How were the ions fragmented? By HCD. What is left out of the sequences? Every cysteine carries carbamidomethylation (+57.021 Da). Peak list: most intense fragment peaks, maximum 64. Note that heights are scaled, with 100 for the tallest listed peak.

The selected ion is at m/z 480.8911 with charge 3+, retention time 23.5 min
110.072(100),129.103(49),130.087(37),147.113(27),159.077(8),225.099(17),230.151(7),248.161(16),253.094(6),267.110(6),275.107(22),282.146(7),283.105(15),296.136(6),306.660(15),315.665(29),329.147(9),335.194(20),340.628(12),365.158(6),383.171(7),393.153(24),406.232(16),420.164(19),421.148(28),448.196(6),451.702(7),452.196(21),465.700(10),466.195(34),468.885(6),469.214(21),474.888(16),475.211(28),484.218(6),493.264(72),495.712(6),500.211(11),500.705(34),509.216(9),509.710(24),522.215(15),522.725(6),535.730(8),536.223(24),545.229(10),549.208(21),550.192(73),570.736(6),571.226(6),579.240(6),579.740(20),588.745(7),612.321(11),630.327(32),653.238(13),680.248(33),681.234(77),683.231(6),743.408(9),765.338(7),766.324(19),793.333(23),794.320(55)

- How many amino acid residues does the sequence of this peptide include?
  The peptide is 13 residues long.

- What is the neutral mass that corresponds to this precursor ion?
  Take the m/z, subtract 1.00728, multiply what remains by 3, and you get 1439.651 Da.

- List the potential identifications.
  QGDHEMIHSASTK
How sure: 99%

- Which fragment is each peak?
  147.113	y1
248.161	y2
335.194	y3
406.232	y4
493.264	y5
630.327	y6
315.665	y6^2
743.408	y7
129.103	y1-18
130.087	y1-17
230.151	y2-18
306.660	y6-18^2
283.105	b3-18
420.164	b4-18
421.148	b4-17
549.208	b5-18
550.192	b5-17
275.107	b5-18^2
680.248	b6-18
681.234	b6-17
340.628	b6-18^2
793.333	b7-18
794.320	b7-17
465.700	b8-18^2
466.195	b8-17^2
509.216	b9-18^2
509.710	b9-17^2
545.229	b10-17^2
588.745	b11-17^2
474.888	prec-18^3
475.211	prec-17^3
159.077	int SA
225.099	int HS
253.094	int DH
267.110	int HE
296.136	int HSA
383.171	int HSAS
110.072	Imm-H